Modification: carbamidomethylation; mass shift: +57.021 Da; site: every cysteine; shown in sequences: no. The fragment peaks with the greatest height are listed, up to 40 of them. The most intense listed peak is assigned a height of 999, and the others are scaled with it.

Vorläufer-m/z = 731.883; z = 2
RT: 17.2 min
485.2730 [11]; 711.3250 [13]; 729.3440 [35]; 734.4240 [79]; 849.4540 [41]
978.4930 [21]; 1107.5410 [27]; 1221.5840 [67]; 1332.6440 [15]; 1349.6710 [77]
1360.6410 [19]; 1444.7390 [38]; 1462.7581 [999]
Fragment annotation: 485.2730: b_4+; 711.3250: b_6-H2O+; 729.3440: b_6+; 734.4240: y_6+; 849.4540: y_7+; 978.4930: y_8+; 1107.5410: y_9+; 1221.5840: y_10+; 1332.6440: y_11-NH3+; 1349.6710: y_11+; 1462.7581: precursor+
Plausible peptides:
- IKNEQ(+0.98)DPTLTFR | 99%
Molecular formula: C64H103N17O22
Calculated monoisotopic mass: 1461.7464 Da
Matched intensity: 96%
Bond coverage: 6 of 11
Neutral mass: 1461.751 Da
Order not shown by the fragments: P7-R12

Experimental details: Species of origin: Phytophthora nicotianae. Experimental condition: material: zoospore flagella membrane fraction; time: zoospore stage; medium: V8 liquid medium, then 2% water agar for 7 days, zoospores released in water; extract: membrane-enriched (Mem-PER), SDS-PAGE gel band in-gel tryptic digest. Protease for the digest: trypsin. Mass spectrometer used: timsTOF Pro.